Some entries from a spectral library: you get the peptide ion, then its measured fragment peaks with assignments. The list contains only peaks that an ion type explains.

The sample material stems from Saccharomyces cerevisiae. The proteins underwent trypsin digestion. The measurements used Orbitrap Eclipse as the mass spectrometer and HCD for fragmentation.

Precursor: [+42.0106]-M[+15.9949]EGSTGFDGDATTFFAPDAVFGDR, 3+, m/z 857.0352
171.114 8 int AV
175.120 32 y1
190.054 53 b1
213.088 7 int PD
255.098 8 b2-CH4SO
284.125 12 int APD
319.096 11 b2
376.118 16 b3
438.715 9 y8++
463.151 9 b4
494.237 15 y4
546.188 7 b5-H2O
593.306 7 y5
603.209 9 b6-H2O
664.343 28 y6
762.348 7 y7-NH3
779.370 11 y7
876.422 100 y8
947.461 48 y9
1094.528 42 y10
1241.593 27 y11
1342.647 13 y12
Match confidence: 99%